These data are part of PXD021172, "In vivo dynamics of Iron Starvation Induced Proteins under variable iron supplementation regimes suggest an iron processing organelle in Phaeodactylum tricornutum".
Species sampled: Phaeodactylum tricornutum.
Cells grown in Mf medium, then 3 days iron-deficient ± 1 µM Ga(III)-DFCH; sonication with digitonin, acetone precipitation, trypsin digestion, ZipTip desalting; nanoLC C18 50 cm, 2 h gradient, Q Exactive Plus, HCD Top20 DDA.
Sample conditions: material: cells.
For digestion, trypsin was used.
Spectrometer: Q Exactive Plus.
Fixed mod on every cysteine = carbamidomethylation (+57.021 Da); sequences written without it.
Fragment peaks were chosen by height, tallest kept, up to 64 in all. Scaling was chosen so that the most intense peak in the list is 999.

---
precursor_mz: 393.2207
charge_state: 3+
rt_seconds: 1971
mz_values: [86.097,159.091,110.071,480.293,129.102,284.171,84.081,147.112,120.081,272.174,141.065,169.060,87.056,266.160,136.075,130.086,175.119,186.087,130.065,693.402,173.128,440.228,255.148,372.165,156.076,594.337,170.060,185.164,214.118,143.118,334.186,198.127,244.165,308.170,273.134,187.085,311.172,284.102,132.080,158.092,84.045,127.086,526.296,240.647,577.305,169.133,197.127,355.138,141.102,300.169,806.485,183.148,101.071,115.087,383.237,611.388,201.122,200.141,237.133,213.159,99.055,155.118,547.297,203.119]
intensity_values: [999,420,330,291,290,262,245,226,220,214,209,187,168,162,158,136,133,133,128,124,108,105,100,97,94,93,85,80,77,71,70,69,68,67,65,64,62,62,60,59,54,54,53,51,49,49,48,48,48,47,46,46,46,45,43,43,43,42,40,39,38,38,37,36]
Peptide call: ANWIVNPVHK (prob. 99%)
Mods: none; Matched intensity: 68%; Source protein: Ribosomal protein L15 (PHATR_25714, B5Y502); Location: 148-157; Measured neutral mass: 1176.640 Da; Residues whose order the peaks leave open: A1-N2
Peak annotations: 84.081 -> imm. K-NH3, 86.097 -> imm. L/I, 87.056 -> imm. N, 110.071 -> imm. H, 129.102 -> y1-H2O+, 130.086 -> y1-NH3+, 147.112 -> y1+, 158.092 -> a2+, 159.091 -> imm. W, 169.060 -> b2-NH3+, 169.133 -> int PV-CO, 185.164 -> int IV-CO, 186.087 -> b2+, 197.127 -> int PV, 213.159 -> int IV, 214.118 -> int VN, 237.133 -> int VH, 240.647 -> y4++, 266.160 -> y2-H2O+, 272.174 -> int WI-CO, 284.171 -> y2+, 300.169 -> int WI, 311.172 -> int VNP, 334.186 -> int PVH, 355.138 -> b3-NH3+, 372.165 -> b3+, 383.237 -> y3+, 480.293 -> y4+, 577.305 -> y5-NH3+, 594.337 -> y5+, 693.402 -> y6+, 806.485 -> y7+